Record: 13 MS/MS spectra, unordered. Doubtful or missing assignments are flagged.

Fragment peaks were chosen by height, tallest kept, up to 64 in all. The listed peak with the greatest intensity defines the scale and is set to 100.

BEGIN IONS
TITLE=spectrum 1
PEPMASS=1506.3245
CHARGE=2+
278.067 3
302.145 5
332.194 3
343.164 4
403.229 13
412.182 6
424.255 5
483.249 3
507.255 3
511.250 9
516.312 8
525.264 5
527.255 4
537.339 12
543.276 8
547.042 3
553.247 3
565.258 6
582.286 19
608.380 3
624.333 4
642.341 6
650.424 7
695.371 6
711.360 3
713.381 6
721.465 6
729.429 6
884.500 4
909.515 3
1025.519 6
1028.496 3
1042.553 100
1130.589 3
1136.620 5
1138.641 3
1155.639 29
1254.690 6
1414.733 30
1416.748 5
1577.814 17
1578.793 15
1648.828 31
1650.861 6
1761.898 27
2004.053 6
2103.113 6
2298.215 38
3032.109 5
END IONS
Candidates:
- LSVGADVAPVVQILAYC[+57.0215]VLPSENVIAANK picked at isotope +1 99%
Chemical formula: C135H224N34O41S
Explained intensity: 74%
Order taken from the database: L1-D6, P9-V10, V11-Q12, P20-E22, N23-V24, A27-K29
Annotated peaks:
- 1042.55: y10
- 2298.22: y21
- 1648.83: y15
- 1414.73: y13
- 1155.64: y11
- 1761.90: y16
- 1577.81: y14
- 403.23: y4
- 537.34: internal PVVQI
- 516.31: y5
- 543.28: b6
- 650.42: internal PVVQIL
- 729.43: y7
- 713.38: b8
- 695.37: b8-H2O
- 1025.52: y10-NH3
- 642.34: b7
- 1254.69: y12
- 525.26: b6-H2O
- 424.26: internal PVVQ
- 1136.62: b12
- 624.33: b7-H2O
- 909.52: b10
- 332.19: y3

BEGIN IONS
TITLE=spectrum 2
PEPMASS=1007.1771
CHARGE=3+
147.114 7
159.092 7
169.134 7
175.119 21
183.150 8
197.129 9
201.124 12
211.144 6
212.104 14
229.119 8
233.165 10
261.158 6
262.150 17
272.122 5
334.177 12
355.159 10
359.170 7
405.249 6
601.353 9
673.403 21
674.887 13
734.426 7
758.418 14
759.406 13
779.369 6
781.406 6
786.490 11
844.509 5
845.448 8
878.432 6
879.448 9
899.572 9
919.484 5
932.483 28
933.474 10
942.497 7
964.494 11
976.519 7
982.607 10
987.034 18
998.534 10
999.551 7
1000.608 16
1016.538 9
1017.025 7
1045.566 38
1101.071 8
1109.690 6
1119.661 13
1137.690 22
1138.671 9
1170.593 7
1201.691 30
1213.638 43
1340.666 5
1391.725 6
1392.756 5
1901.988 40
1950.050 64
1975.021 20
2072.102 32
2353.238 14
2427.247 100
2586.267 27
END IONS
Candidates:
- LGYVC[+57.0215]PQEVAPMLPQFIRPWC[+57.0215]TSLR picked at isotope +1 90%
Chemical formula: C137H212N36O35S3
Explained intensity: 23%
Order taken from the database: L1-Y3, P6-Q7, P11-L24
Annotated peaks:
- 1213.64: y20²⁺
- 1901.99: y15
- 2072.10: y17
- 2586.27: y21
- 175.12: y1
- 987.03: y16²⁺
- 334.18: b3
- 1101.07: y18²⁺
- 942.50: y15-H2O²⁺
- 159.09: Imm-W

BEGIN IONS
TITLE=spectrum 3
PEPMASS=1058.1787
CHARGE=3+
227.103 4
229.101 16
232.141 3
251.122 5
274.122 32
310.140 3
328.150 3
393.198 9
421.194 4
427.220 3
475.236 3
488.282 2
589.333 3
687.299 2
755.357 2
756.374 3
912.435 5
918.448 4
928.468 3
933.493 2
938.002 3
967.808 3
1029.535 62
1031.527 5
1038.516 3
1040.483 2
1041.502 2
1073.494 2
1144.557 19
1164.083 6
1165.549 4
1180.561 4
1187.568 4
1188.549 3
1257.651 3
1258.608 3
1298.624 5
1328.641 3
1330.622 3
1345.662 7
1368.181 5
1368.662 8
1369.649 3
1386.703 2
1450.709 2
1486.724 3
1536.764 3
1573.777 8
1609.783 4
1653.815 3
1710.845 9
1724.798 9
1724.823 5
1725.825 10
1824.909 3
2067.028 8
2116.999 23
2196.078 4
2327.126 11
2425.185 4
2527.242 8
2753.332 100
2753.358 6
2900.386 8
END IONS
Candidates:
- AASGNLNQGDIITAIDGVSTEGM[+15.9949]THLEAQNK picked at isotope +1 35%
- something unlisted 65%
Annotated peaks:
- 2753.33: y26-H2O
- 1144.56: y10
- 1710.85: b18
- 2067.03: b22-H2O
- 2527.24: y24-NH3
- 1536.76: b16-H2O
- 756.37: b8
- 1041.50: b11

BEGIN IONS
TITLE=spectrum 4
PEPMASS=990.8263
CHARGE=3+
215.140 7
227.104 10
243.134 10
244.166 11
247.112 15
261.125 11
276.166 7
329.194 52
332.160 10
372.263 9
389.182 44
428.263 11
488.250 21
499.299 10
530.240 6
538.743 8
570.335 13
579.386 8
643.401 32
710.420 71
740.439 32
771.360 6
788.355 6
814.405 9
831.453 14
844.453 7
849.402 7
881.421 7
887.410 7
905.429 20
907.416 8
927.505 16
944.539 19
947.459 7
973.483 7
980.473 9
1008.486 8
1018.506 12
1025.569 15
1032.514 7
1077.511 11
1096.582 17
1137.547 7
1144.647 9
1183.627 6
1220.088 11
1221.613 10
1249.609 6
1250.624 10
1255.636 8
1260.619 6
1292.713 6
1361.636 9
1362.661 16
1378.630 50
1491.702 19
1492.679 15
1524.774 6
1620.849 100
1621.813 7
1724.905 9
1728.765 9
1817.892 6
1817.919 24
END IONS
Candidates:
- VM[+15.9949]FGPEMVMLGPDEQFTVLSLSGDKPK picked at isotope +2 85%
- something unlisted 15%
Chemical formula: C132H210N30O41S3
Explained intensity: 15%
Order taken from the database: V1-M2, F3-V8, M9-L10, G11-F16, T17-V18, S20-D24, P26-K27
Annotated peaks:
- 1817.92: y17
- 944.54: y9
- 927.51: y9-NH3
- 247.11: b2
- 831.45: y8
- 244.17: y2
- 1250.62: y23-H2O²⁺
- 372.26: y3
- 1144.65: y11
- 907.42: b8
- 530.24: b5-H2O

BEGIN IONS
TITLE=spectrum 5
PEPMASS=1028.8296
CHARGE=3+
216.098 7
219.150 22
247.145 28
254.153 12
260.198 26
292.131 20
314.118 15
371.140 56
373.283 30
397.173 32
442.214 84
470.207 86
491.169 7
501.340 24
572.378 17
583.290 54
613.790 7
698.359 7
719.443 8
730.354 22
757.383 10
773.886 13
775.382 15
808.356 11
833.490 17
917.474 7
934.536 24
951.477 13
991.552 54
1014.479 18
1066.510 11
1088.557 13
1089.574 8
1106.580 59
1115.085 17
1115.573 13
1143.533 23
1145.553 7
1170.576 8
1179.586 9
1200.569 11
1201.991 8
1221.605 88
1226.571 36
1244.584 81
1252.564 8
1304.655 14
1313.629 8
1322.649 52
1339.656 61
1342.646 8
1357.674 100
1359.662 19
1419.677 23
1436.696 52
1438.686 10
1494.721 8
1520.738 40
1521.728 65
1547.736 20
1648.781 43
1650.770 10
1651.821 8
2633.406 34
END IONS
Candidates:
- C[+39.9949]IGGVIFFHETLYQNTDDGTNFAQLIK 70%
- something unlisted 30%
Annotated peaks:
- 1357.67: b12
- 1221.61: y11
- 470.21: b5
- 442.21: a5
- 1244.58: b11
- 1339.66: b12-H2O
- 1106.58: y10
- 371.14: b4
- 991.55: y9
- 583.29: b6
- 1436.70: y13
- 1322.65: y12
- 1648.78: b14
- 1520.74: b13
- 1226.57: b11-H2O
- 373.28: y3
- 260.20: y2
- 501.34: y4
- 934.54: y8
- 1419.68: y13-NH3
- 1143.53: b10
- 730.35: b7
- 1547.74: y14-NH3
- 292.13: internal YQ
- 1014.48: b9
- 572.38: y5
- 833.49: y7
- 314.12: b3
- 1304.66: y12-H2O
- 1088.56: y10-H2O
- 773.89: y14-H2O²⁺
- 1089.57: y10-NH3
- 719.44: y6
- 216.10: internal NT
- 613.79: b11-H2O²⁺

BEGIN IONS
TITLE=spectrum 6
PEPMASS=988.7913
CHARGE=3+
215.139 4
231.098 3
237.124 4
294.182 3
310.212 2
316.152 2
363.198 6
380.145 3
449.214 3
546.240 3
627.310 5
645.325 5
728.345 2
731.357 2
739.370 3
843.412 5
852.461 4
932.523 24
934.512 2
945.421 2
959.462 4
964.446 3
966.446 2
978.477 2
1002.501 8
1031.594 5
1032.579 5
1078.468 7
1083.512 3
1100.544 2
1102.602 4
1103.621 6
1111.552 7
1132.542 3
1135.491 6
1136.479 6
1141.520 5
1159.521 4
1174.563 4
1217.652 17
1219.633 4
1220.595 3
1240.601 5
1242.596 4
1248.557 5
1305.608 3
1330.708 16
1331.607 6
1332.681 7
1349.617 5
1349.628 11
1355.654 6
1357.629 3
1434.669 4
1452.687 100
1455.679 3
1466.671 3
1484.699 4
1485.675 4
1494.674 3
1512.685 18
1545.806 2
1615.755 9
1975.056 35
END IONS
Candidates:
- EYRPVC[+57.0215]GTDGITYPN[+0.9840]EC[+57.0215]VLC[+57.0215]ATIFK 98%
Chemical formula: C129H198N32O42S3
Explained intensity: 46%
Order taken from the database: E1-R3, P4-V5, C6-D9, C17-V18, C20-I23, F24-K25
Annotated peaks:
- 1452.69: y12
- 1512.69: b13
- 1615.76: y13
- 1078.47: b9
- 1111.55: y9
- 1135.49: b10
- 1331.61: b12-H2O
- 1355.65: y11
- 645.33: b5
- 1349.62: b12
- 1240.60: y10
- 1248.56: b11
- 215.14: internal IT
- 1434.67: y12-H2O
- 852.46: y7
- 294.18: y2
- 449.21: b3
- 739.37: y6
- 1494.67: b13-H2O
- 945.42: b8-H2O
- 934.51: y8-NH3

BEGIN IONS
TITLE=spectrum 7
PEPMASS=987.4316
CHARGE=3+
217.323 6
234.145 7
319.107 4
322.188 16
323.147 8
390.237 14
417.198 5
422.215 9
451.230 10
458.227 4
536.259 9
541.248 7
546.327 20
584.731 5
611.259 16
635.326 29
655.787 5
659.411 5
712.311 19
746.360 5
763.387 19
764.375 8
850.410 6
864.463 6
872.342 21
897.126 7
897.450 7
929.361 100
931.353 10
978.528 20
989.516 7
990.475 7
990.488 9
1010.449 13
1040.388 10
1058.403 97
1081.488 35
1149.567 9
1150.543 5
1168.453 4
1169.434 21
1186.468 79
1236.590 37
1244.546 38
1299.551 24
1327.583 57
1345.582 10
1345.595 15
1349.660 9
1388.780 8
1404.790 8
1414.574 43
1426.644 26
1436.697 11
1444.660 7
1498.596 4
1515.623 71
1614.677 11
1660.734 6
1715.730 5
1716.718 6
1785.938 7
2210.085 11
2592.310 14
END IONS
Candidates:
- ANHVNVQSC[+57.0215]AYTVTDLQEGC[+57.0215]TC[+57.0215]EFR picked at isotope +1 99%
Chemical formula: C121H187N37O44S3
Explained intensity: 76%
Order taken from the database: A1-H3, F24-R25
Annotated peaks:
- 929.36: y7
- 1058.40: y8
- 1186.47: y9
- 1515.62: y12
- 1327.58: b12-H2O
- 1414.57: y11
- 1244.55: b11
- 1081.49: b10
- 635.33: b6
- 1426.64: b13-H2O
- 1299.55: y10
- 1169.43: y9-NH3
- 872.34: y6
- 763.39: b7
- 712.31: y5
- 322.19: y2
- 611.26: y4
- 1345.60: b12
- 1010.45: b9
- 1614.68: y13
- 451.23: y3
- 1040.39: y8-H2O
- 422.22: b4
- 536.26: b5
- 323.15: b3
- 541.25: b10²⁺
- 1444.66: b13
- 850.41: b8
- 1660.73: b15
- 584.73: y9-H2O²⁺
- 1715.73: y14
- 417.20: b8-NH3²⁺
- 746.36: b7-NH3
- 1168.45: y9-H2O
- 458.23: internal TDLQ
- 319.11: internal SC[+57.0215]A
- 1498.60: y12-NH3

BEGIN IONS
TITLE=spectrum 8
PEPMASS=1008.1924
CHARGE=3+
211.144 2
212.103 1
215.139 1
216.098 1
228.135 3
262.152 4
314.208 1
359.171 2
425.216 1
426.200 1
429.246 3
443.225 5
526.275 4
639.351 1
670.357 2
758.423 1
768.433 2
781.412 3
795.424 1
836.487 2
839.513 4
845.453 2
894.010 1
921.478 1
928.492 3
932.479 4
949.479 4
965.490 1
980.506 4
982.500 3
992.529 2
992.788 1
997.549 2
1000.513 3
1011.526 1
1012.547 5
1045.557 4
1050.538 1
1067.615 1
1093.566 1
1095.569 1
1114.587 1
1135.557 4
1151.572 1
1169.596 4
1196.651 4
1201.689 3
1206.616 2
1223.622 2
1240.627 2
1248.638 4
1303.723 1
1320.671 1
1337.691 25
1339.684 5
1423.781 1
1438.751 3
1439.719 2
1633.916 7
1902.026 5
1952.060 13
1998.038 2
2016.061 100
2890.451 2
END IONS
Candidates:
- LNNTPVTNQLQFTLTPAGDTGLTVHWLA 90%
Chemical formula: C136H212N36O42
Explained intensity: 25%
Termini: one end was not made by the enzyme
Order taken from the database: L1-N2, N3-T4, P5-V6, T7-Q9, F12-L14, G18-D19, T20-V24, H25-A28
Annotated peaks:
- 1337.69: y13
- 1012.55: y19-NH3²⁺
- 443.23: b4
- 932.48: y26³⁺
- 1169.60: y11
- 526.28: y4
- 1438.75: y14
- 228.14: b2
- 982.50: b9
- 1223.62: b11
- 1206.62: b11-NH3
- 1240.63: y12
- 997.55: y9
- 639.35: b6
- 425.22: b4-H2O
- 1151.57: y11-H2O
- 1095.57: b10
- 314.21: internal LTV
- 426.20: b4-NH3

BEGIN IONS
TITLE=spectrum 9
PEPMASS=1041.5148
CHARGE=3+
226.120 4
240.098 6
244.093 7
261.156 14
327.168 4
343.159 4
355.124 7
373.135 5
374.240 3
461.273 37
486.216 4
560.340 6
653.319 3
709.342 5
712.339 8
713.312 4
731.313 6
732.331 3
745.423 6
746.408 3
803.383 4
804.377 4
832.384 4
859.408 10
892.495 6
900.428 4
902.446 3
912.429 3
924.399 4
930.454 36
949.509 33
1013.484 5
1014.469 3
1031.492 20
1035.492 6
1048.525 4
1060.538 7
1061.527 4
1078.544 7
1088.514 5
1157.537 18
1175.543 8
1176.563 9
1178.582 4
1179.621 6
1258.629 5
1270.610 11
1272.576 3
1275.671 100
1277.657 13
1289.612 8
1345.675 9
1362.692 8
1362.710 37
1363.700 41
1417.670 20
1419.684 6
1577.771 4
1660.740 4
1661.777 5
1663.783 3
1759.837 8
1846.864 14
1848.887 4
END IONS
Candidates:
- TSLLHC[+57.0215]FATGSLEQDVSPTQGFNAVSINK picked at isotope +1 98%
Chemical formula: C135H213N37O46S
Explained intensity: 73%
Order taken from the database: T1-C6, L12-E13, Q14-D15, P18-Q20, N23-A24, N28-K29
Annotated peaks:
- 1275.67: y12
- 461.27: y4
- 1362.71: y13
- 930.45: b8
- 949.51: y9
- 1417.67: b13
- 1031.49: b9
- 1157.54: b11-H2O
- 261.16: y2
- 1846.86: b17
- 1270.61: b12-H2O
- 859.41: b7
- 1345.68: y13-NH3
- 1175.54: b11
- 712.34: b6
- 1759.84: b16
- 355.12: internal EQD-H2O
- 244.09: internal QD
- 1060.54: y10-NH3
- 745.42: y7
- 892.50: y8
- 560.34: y5
- 1035.49: p-NH3³⁺
- 1013.48: b9-H2O
- 1258.63: y12-NH3
- 1088.51: b10
- 373.14: internal EQD
- 709.34: b13²⁺
- 486.22: internal LEQD
- 343.16: internal QDV
- 1660.74: b15
- 327.17: internal PTQ
- 1272.58: b24-H2O²⁺
- 374.24: y3
- 1014.47: b19-NH3²⁺
- 912.43: b8-H2O

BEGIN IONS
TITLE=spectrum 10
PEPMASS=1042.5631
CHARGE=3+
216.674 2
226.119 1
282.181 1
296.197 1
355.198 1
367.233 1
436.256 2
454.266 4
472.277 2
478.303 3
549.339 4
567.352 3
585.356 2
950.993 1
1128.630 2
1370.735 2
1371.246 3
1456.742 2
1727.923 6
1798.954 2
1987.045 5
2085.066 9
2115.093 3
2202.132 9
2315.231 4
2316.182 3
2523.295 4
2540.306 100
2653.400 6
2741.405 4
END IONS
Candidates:
- VLTASLPQLSQSTAPSAASVSPPPRPPGPASR picked at isotope +1 90%
Chemical formula: C136H226N40O44
Explained intensity: 84%
Order taken from the database: V1-A4, P7-Q8, S12-T13, P15-S21, P22-R32
Annotated peaks:
- 2540.31: y26
- 2202.13: y23
- 1727.92: y18
- 2653.40: y27
- 1987.05: y21
- 2315.23: y24
- 2523.30: y26-NH3
- 454.27: b5-H2O
- 1371.25: y28²⁺ M+1
- 2115.09: y22
- 567.35: b6-H2O
- 1798.95: y19
- 1128.63: y11
- 472.28: b5
- 1370.74: y28²⁺
- 585.36: b6
- 367.23: b4-H2O
- 226.12: internal PQ
- 296.20: b3-H2O

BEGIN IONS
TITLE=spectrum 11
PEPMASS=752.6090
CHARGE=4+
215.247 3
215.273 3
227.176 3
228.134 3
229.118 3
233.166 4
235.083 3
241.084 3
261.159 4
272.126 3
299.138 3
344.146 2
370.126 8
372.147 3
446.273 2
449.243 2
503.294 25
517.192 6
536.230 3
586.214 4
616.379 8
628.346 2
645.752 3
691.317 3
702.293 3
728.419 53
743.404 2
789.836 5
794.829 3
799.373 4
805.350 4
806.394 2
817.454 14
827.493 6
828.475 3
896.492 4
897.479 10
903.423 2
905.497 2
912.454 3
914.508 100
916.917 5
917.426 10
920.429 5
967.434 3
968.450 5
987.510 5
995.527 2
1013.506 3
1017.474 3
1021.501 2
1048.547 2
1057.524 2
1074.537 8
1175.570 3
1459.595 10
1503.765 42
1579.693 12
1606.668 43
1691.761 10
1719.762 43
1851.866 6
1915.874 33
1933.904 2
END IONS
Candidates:
- HN[-17.0265]HGFM[+15.9949]WNEHLGFILTC[+57.0215]PSNLGTGLR 35%
- something unlisted 65%
Annotated peaks:
- 914.51: y9
- 1719.76: b14
- 1606.67: b13
- 1915.87: b16-H2O
- 503.29: y5
- 817.45: y8
- 1691.76: a14
- 1459.60: b12
- 897.48: y9-NH3
- 1074.54: y10
- 616.38: y6
- 916.92: b15²⁺
- 896.49: y9-H2O
- 261.16: internal FI
- 233.17: internal FI-CO
- 235.08: b2
- 967.43: b16²⁺
- 227.18: internal IL
- 228.13: internal NL
- 299.14: internal PSN
- 794.83: b13-H2O²⁺
- 372.15: b3
- 536.23: b13³⁺
- 446.27: y4
- 344.15: a3
- 1933.90: b16
- 449.24: y9-NH3²⁺
- 1057.52: y10-NH3

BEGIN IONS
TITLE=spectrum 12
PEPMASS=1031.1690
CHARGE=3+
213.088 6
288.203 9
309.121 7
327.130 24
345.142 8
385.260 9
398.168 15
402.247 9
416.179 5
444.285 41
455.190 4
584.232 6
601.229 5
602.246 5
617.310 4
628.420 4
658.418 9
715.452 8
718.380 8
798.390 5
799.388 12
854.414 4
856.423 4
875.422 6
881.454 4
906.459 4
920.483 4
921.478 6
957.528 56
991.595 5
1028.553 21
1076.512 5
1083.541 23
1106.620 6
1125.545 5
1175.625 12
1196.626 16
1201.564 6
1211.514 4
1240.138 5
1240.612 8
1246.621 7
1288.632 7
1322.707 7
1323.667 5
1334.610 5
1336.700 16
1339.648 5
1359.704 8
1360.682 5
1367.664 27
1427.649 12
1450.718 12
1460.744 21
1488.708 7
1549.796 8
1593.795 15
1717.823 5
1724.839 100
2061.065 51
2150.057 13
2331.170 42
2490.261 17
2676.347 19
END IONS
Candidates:
- ETNAGELQVSDGH[+57.0215]FVQFFAPSDLTPLSK 30%
- ETNAGELQVSD[+57.0215]GHFVQFFAPSDLTPLSK 10%
- something unlisted 60%
The site of the modification is ambiguous.
Annotated peaks (best match):
- 957.53: y9
- 444.29: y4
- 327.13: b3-H2O
- 1028.55: y10
- 2676.35: y24
- 2490.26: y22
- 398.17: b4-H2O
- 2150.06: y19
- 1175.63: y11
- 658.42: y6
- 345.14: b3
- 1322.71: y12
- 584.23: b6-H2O
- 213.09: b2-H2O
- 602.25: b6
- 416.18: b4
- 455.19: b5-H2O

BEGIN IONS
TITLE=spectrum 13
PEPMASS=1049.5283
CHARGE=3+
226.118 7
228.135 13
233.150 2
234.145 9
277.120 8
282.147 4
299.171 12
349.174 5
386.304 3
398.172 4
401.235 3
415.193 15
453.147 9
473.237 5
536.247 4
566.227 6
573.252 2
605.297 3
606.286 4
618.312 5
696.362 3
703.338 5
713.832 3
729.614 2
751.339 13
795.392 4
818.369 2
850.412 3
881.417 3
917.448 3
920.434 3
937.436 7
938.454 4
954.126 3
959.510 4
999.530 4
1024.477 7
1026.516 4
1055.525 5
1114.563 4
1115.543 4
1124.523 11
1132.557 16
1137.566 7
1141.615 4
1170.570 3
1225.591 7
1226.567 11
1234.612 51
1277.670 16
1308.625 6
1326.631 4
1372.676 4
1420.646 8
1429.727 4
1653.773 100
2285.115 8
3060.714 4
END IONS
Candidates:
- FAGSLLSFDVSDSPVFEIPLSSVSQC[+57.0215]ATGK picked at isotope +1 90%
Chemical formula: C140H217N33O47S
Explained intensity: 26%
Order taken from the database: F1-D9, V10-S13, P14-I18, S24-Q25, C26-K30
Annotated peaks:
- 1234.61: y12
- 751.34: y7
- 1226.57: y23-H2O²⁺
- 1024.48: y10
- 1137.57: y11
- 937.44: y9
- 1308.63: b13-H2O
- 473.24: internal PVFE
- 1326.63: b13
- 536.25: y5
- 938.45: b9
- 850.41: y8
- 920.43: b9-H2O

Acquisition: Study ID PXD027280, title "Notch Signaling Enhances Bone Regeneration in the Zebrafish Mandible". Sample source (organism): Danio rerio. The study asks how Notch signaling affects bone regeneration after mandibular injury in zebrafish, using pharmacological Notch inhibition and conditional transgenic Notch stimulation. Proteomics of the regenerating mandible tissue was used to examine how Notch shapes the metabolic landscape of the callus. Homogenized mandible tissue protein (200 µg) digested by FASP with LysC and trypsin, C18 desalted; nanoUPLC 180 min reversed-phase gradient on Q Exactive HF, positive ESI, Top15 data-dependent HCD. Proteolysis: trypsin. MS used: Q Exactive HF. Fragment peaks have been charge-reduced to 1+ wherever their charge could be determined.